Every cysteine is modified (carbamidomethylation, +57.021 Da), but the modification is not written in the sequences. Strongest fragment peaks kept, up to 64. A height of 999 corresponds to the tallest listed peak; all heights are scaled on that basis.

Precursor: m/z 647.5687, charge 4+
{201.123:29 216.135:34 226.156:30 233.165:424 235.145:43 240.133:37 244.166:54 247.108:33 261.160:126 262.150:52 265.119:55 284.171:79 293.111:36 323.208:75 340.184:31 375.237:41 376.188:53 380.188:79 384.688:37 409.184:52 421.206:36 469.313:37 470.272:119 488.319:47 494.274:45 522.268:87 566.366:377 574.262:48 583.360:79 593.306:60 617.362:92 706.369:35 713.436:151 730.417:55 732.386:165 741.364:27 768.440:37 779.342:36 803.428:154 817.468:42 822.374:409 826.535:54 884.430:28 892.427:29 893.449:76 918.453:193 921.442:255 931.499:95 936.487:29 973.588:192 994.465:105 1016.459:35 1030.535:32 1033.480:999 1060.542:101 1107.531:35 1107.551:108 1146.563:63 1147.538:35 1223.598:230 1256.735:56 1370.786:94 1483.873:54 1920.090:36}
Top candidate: VGDHIAGGDVWGTVYENSFISVHK - 99%
Mods: none
Calculated monoisotopic mass: 2586.2503 Da
Precursor mass error: -1.8 ppm
Explained intensity: 29%
Backbone bonds with an ion: 14 of 23
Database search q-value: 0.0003
From protein: V-type proton ATPase catalytic subunit A (SMACR_07533, A0A8S8ZUJ3)
Protein positions: 361-384
Organism: Sordaria macrospora
Annotation: y2 at 284.17, b4 at 409.18, internal GTVY at 421.21, y4 at 470.27, a5 at 494.27, b5 at 522.27, y5 at 583.36, b6 at 593.31, y6 at 730.42, y7 at 817.47, b9 at 822.37, a10 at 893.45, b10 at 921.44, y8 at 931.50, y9 at 1060.54, b11 at 1107.53, y10 at 1223.60

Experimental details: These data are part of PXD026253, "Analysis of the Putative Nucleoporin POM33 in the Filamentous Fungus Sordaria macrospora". Sample from Sordaria macrospora. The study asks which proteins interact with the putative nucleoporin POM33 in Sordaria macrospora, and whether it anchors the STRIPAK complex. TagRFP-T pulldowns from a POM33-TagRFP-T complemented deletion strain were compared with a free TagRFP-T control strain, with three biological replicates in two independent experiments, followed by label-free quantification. Sample conditions: material: mycelium; medium: biomalt maize medium (BMM), liquid; time: 3 days growth; extract: anti-TagRFP-T pulldown, in-gel tryptic digest. Digestion enzyme: trypsin. Data were collected on Q Exactive HF. Fragment peaks have been charge-reduced to 1+ wherever their charge could be determined.